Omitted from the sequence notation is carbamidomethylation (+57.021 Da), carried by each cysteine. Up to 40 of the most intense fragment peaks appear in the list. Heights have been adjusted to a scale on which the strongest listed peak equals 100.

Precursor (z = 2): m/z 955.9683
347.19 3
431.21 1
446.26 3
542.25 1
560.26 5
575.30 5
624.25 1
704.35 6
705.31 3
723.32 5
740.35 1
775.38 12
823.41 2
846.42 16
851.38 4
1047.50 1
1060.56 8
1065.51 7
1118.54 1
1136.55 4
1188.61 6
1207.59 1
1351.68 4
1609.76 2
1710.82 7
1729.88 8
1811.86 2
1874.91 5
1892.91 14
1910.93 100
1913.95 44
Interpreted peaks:
y_3 347.19
y_4 446.26
y_5 575.30
y_6 704.35
y_7 775.38
y_8 846.42
y_9 1060.56
y_10 1188.61
y_11 1351.68
y_13 1609.76
y_14 1710.82
y_15 1811.86
b_4 431.21
b_5 560.26
b_6 723.32
b_7 851.38
b_8 1065.51
b_9 1136.55
b_10 1207.59
b_5-18 542.25
b_6-18 705.31
b_8-18 1047.50
b_9-18 1118.54
parent 1910.93
Proposed peptide: VTTEEYQK[hydroxyisobutyryl]AAEEVEAK
Confidence: probable
Mods: hydroxyisobutyrylation on K8 | Chemical formula: C82H131N19O33 | Calculated monoisotopic mass: 1909.9157 Da | Matched intensity: 73% | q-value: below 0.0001 | Protein: MICOS complex subunit Mic19 (Chchd3, Q9CRB9) | Residues: 158-173 | Species: Mus musculus | Observed mass: 1909.922 Da

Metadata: Source species: Mus musculus. Conditions of this sample: material: kidney. The enzyme used for digestion was trypsin. Spectra were acquired on timsTOF Pro. Charge deconvolution was applied to those fragments whose charge was readable.